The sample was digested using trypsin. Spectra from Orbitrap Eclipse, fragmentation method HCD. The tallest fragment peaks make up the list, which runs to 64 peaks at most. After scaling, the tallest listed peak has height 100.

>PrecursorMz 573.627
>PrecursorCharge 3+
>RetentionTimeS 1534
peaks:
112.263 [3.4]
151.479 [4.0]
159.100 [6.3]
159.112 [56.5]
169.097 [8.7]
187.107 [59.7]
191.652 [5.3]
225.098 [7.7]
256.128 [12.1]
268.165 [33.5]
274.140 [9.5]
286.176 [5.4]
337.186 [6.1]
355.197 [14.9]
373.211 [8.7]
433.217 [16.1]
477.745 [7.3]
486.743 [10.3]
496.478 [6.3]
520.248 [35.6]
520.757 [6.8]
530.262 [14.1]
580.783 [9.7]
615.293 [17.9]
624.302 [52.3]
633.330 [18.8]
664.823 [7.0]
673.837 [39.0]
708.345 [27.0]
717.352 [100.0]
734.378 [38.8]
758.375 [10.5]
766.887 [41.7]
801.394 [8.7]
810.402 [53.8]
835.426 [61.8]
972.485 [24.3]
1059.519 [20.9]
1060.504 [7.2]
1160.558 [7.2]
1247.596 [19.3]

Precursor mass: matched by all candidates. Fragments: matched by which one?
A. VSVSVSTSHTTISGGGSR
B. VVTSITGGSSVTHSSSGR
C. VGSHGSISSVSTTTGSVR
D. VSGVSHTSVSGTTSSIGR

A. b and y ions matched in the spectrum: 20 for A, 1 for B, 1 for C and 4 for D.

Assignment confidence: 0.99
Matched peaks:
- y5, 433.217
- y6, 520.248
- y7, 633.330
- y8, 734.378
- y9, 835.426
- y10, 972.485
- y10(2+), 486.743
- y11, 1059.519
- y11(2+), 530.262
- y12, 1160.558
- y12(2+), 580.783
- y13, 1247.596
- y13(2+), 624.302
- y14(2+), 673.837
- y15(2+), 717.352
- y16(2+), 766.887
- y17(2+), 810.402
- b2, 187.107
- b3, 286.176
- b4, 373.211
- y10-18(2+), 477.745
- y13-18(2+), 615.293
- y15-18(2+), 708.345
- y16-17(2+), 758.375
- y17-18(2+), 801.394
- b2-18, 169.097
- b3-18, 268.165
- b4-18, 355.197
- a2, 159.112
- SH internal, 225.098
- SVS-18 internal, 256.128
- SVS internal, 274.140